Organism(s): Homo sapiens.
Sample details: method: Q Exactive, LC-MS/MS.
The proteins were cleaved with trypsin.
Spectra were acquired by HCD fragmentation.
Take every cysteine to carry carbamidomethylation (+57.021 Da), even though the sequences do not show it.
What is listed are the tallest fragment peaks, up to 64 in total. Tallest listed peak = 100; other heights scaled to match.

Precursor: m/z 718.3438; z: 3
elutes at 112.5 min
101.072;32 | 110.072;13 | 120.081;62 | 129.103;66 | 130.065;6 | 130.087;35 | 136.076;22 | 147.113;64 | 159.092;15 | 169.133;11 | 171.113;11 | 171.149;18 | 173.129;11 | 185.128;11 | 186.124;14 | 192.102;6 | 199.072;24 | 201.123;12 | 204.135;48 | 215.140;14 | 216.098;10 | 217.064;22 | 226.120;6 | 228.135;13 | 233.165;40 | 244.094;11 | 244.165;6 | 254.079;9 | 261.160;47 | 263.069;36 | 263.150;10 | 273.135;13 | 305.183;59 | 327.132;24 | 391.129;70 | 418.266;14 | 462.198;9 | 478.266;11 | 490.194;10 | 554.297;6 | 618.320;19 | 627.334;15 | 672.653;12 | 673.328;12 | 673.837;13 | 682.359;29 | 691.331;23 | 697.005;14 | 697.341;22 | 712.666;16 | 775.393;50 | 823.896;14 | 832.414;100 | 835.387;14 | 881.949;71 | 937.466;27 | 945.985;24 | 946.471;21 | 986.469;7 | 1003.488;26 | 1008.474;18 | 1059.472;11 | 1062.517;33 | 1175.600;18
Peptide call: M(+15.99)DQVNWQQERFQEITGK (99%)
Formula: C92H141N27O31S | Calculated monoisotopic mass: 2152.0008 Da | Error: +4.1 ppm | Share of listed intensity explained: 69% | Bonds covered: 12 of 16 | Protein match: HBS1-like protein (HBS1L, Q9Y450) | Position in protein: 408-424 | Species: Homo sapiens | Observed mass: 2152.010 Da | Stretches of unproven order: E9-E13
Identified fragments: y13++ 832.414 | y14++ 881.949 | b3+ 391.129 | y1-H2O+ 129.103 | y1+ 147.113 | F immonium 120.081 | y3+ 305.183 | y12++ 775.393 | y2+ 204.135 | b2+ 263.069 | y1-NH3+ 130.087 | Q immonium 101.072 | y11++ 682.359 | y15-NH3++ 937.466 | y16++ 1003.488 | y15++ 945.985 | b3-CH4SO+ 327.132 | b2-CH4SO+ 199.072 | precursor-CH4SO+++ 13C 697.341 | y10++ 618.320 | precursor-NH3+++ 712.666 | W immonium 159.092 | precursor-CH4SO+++ 697.005 | y4+ 418.266 | int IT 215.140 | y13-NH3++ 823.896 | y2-H2O+ 186.124 | y11-NH3++ 673.837 | int QV 228.135 | y4-NH3++ 201.123 | int DQ 244.094 | b4+ 490.194 | int DQ-CO 216.098 | y9++ 554.297